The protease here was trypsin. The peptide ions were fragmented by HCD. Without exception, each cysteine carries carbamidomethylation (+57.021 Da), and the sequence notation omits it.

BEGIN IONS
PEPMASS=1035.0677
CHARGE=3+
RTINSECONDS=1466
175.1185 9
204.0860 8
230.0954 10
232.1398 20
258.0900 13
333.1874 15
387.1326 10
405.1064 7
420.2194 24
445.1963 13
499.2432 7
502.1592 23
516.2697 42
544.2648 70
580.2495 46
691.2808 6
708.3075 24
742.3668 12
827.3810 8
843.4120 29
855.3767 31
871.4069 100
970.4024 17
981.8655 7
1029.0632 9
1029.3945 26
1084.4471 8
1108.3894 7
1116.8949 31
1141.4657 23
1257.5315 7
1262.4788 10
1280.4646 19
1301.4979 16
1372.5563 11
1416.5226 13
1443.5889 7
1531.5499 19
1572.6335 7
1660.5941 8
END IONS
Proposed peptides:
#1 RQCVPTEPCEDAEDDCGNDFQCSTGR, confident
Modified residues: only the fixed ones
Monoisotopic mass: 3102.1808 Da
Precursor mass error: +0.2 ppm
Share of listed intensity explained: 97%
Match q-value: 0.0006
Measured neutral mass: 3102.181 Da
Order not shown by the fragments: R1-C3, P5-T6, P8-E10
Ions assigned:
175.1185,y1
230.0954,PC-CO internal
232.1398,y2
258.0900,PC internal
333.1874,y3
387.1326,EPC internal
405.1064,CED internal
420.2194,y4
445.1963,b3
502.1592,PCED internal
516.2697,a4
544.2648,b4
580.2495,y5
691.2808,y6-NH3
708.3075,y6
742.3668,b6
843.4120,a7
855.3767,y7
871.4069,b7
970.4024,y8
981.8655,b16++
1029.0632,parent-H2O+++
1029.3945,parent-NH3+++
1084.4471,y9
1108.3894,y19-NH3++
1116.8949,y19++
1141.4657,y10
1257.5315,b10
1262.4788,b21++
1280.4646,y22++
1301.4979,y11
1372.5563,b11
1416.5226,y12
1443.5889,b12
1531.5499,y13
1572.6335,b13
1660.5941,y14